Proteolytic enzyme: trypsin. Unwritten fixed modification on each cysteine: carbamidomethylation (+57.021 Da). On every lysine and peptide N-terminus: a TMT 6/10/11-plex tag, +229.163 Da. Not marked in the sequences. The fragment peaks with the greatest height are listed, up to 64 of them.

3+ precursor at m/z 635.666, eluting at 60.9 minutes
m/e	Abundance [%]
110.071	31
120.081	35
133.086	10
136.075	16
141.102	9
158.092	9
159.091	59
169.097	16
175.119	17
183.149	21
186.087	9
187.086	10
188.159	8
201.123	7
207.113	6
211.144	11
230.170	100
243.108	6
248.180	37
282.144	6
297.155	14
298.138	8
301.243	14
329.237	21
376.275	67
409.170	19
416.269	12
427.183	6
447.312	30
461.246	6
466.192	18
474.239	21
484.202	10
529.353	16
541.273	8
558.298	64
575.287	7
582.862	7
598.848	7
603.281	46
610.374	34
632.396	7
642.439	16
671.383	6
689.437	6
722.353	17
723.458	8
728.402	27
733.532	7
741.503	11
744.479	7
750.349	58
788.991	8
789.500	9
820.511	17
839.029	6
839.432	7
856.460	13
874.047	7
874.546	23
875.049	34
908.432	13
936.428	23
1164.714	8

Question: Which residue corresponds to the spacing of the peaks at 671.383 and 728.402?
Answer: The peaks are 57.019 apart, matching glycine (G) with residue mass 57.021.

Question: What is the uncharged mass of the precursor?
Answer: By the relation M = (m/z − 1.00728) × 3, M is 1903.976 Da.

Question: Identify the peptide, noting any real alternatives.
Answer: EDEFWLQGLPAQSR (high)

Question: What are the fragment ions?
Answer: 230.170 (tag ion) | 558.298 (y5) | 159.091 (imm. W) | 750.349 (b4) | 603.281 (b3) | 120.081 (imm. F) | 728.402 (y7) | 936.428 (b5) | 474.239 (b2) | 175.119 (y1) | 722.353 (a4) | 297.155 (internal PAQ) | 856.460 (y8) | 908.432 (a5) | 158.092 (y1-NH3) | 541.273 (y5-NH3) | 575.287 (a3) | 839.432 (y8-NH3) | 461.246 (y4) | 671.383 (y6)
Another precursor seems to contribute: VSLIVCSALKK [z=3] - 376.275 (y1) | 416.269 (b2) | 529.353 (b3) | 642.439 (b4) | 733.532 (y2) | 741.503 (b5) | 1164.714 (y6)